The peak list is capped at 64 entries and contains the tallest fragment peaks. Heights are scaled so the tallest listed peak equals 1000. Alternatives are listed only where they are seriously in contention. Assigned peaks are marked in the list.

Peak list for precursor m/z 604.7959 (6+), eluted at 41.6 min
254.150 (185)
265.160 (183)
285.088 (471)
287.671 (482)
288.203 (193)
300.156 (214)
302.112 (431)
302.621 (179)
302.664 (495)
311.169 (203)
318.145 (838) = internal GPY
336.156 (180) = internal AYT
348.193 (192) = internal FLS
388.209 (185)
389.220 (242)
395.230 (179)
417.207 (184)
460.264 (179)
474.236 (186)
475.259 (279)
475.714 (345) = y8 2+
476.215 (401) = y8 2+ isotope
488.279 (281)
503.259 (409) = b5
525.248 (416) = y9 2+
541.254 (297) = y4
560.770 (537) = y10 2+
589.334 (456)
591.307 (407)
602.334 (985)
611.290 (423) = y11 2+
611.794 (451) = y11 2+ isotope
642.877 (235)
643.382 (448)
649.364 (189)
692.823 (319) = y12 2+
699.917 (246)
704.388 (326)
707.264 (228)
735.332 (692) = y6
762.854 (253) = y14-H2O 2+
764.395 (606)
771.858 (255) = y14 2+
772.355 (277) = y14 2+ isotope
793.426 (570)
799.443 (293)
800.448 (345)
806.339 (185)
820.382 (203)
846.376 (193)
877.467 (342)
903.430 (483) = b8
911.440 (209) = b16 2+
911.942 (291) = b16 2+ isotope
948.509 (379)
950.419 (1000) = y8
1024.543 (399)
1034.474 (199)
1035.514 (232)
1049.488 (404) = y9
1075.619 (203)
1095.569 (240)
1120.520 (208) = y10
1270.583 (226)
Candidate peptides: {"GKGPYVWDVEGNKYLDFLSAYTAVSQGHC[Carbamidomethyl]HPK": "90%"}
PTMs: carbamidomethylation on C29
Chemical formula: C165H239N43O48S
Theoretical neutral mass: 3622.7303 Da
Mass error: +0.4 ppm
Share of listed intensity explained: 41%
Bonds covered: 11 of 31
Source protein: Ornithine aminotransferase (EmuJ_001032200, U6I0U1)
Species: Echinococcus multilocularis
Residues whose order the peaks leave open: G1-Y5, V6-D8, V9-D16, F17-L18, S19-A20, S25-Q26, G27-H28, C29-K32
Likely co-fragmented peptide: ATSPFLMVWR, charge 2, m/z 604.32; its peaks: y3 460.264, y4 591.307, y5 704.388, y7 948.509

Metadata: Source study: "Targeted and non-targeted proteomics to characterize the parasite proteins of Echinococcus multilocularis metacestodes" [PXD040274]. The specimen is from Echinococcus multilocularis. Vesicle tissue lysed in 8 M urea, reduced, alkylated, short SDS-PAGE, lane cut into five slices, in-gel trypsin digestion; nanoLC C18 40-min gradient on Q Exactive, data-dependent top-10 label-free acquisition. Recorded for this sample: material: metacestode vesicle tissue; method: nanoLC C18, Q Exactive, data-dependent label-free. The digest was prepared with trypsin. The data were collected using HCD fragmentation.